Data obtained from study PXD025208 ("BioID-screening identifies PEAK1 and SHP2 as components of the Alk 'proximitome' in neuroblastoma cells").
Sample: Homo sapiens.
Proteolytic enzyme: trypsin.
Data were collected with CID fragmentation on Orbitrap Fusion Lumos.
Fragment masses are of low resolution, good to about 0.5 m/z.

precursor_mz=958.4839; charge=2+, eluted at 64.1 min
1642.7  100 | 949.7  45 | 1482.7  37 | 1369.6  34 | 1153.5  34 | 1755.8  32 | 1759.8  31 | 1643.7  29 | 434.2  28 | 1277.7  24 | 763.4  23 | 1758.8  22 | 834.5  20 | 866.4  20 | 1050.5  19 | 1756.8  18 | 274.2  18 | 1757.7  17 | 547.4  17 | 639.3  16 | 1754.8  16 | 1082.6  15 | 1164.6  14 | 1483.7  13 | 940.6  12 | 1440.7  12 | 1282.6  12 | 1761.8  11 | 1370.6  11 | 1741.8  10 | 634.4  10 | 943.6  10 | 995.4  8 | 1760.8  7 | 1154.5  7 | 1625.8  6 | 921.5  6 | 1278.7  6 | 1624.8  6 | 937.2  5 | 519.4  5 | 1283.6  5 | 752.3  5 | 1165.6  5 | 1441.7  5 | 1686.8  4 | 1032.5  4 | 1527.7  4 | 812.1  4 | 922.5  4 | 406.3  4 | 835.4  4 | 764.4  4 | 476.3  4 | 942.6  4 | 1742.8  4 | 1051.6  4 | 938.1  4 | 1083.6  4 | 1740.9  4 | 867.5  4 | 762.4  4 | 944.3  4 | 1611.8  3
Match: [TMTpro]-EISEASENIYSDVR
Confidence in the match: 99%
PTMs: a TMTpro tag on the N-terminus; Elemental formula: C75[13C]7H131N19[15N]2O31; Monoisotopic mass: 1914.9495 Da; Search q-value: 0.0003; Protein: Protein ELYS (AHCTF1, Q8WYP5); Residues: 1781-1794; Precursor neutral mass: 1914.953 Da; Residues the ladder does not order: none
Explained peaks: {"y2": 274.2, "a1": 406.3, "b1": 434.2, "y4": 476.3, "a2": 519.4, "b2": 547.4, "b3": 634.4, "y5": 639.3, "y6": 752.3, "b4": 763.4, "b4 isotope": 764.4, "b5": 834.5, "b5 isotope": 835.4, "y7": 866.4, "y7 isotope": 867.5, "b6": 921.5, "b6 isotope": 922.5, "parent-H2O++": 949.7, "y8": 995.4, "b7-H2O": 1032.5, "b7": 1050.5, "b7 isotope": 1051.6, "y9": 1082.6, "y9 isotope": 1083.6, "y10": 1153.5, "y10 isotope": 1154.5, "b8": 1164.6, "b8 isotope": 1165.6, "b9": 1277.7, "b9 isotope": 1278.7, "y11": 1282.6, "y11 isotope": 1283.6, "y12": 1369.6, "y12 isotope": 1370.6, "b10": 1440.7, "b10 isotope": 1441.7, "y13": 1482.7, "y13 isotope": 1483.7, "b11": 1527.7, "b12-H2O": 1624.8, "b12-NH3": 1625.8, "b12": 1642.7, "b12 isotope": 1643.7, "b13": 1741.8, "b13 isotope": 1742.8}